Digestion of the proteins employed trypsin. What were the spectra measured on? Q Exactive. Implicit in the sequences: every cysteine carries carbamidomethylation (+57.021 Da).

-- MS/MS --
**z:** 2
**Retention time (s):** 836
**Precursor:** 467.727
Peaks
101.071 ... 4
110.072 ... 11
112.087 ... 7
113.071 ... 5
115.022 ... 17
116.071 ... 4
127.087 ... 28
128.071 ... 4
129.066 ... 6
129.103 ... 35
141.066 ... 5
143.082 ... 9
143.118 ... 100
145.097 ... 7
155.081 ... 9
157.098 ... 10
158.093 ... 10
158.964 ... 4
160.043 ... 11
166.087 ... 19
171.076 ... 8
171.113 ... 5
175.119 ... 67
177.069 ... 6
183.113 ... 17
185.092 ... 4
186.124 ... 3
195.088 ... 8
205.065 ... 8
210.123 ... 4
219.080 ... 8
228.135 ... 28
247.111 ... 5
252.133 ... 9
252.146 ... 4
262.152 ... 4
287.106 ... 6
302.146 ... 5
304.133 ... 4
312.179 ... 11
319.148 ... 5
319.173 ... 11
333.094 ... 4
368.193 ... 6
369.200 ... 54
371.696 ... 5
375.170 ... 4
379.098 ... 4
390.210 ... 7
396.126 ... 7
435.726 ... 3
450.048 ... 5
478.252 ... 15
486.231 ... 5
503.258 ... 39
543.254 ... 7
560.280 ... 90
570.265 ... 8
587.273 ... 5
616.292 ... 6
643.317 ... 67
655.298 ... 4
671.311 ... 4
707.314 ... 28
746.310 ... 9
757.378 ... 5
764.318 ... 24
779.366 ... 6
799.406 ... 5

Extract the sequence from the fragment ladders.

The precursor ion at m/z 467.727 carries charge 2+, so its neutral mass is 933.439 Da.

y ladder, read from the C-terminal end, beginning with water plus a proton (19.018):
y1 175.119: +156.101 = R
y2 262.152: +87.033 = S
y3 319.173: +57.021 = G
y4 390.210: +71.037 = A
y5 503.258: +113.048 = P(+15.99)
y6 560.280: +57.022 = G
y7 707.314: +147.034 = M(+15.99)
What remains between the final y ion and the whole peptide (MH+)? 227.13 = a gap, perhaps A + R, or L/I + N, or Q + V

From the N-terminus, the b series, with one proton (1.007) as its origin:
b 129.066: +128.059 = a gap, perhaps Q, or A + G
b 228.135: +99.069 = V
b 375.170: +147.035 = M(+15.99)

Result: <gap 128.059>VM[Oxidation]GP[Oxidation]AGSR, incomplete where a mass is shown.

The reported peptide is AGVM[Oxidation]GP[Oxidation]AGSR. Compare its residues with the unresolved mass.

128.059: AG, 128.059 by calculation
The peptide's calculated mass is 933.434 Da.

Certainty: high, 90%
Fragment assignments: 101.071 a2 | 112.087 immonium R-17 | 129.066 b2 | 158.093 y1-17 | 175.119 y1 | 210.123 b3-18 | 228.135 b3 | 252.133 y5^2+ | 262.152 y2 | 302.146 y3-17 | 304.133 internal-GVM[Oxidation] | 319.173 y3 | 368.193 b5-64 | 375.170 b4 | 390.210 y4 | 435.726 precursor-64^2+ | 486.231 y5-17 | 503.258 y5 | 543.254 y6-17 | 560.280 y6 | 643.317 y7-64 | 707.314 y7 | 799.406 y9-64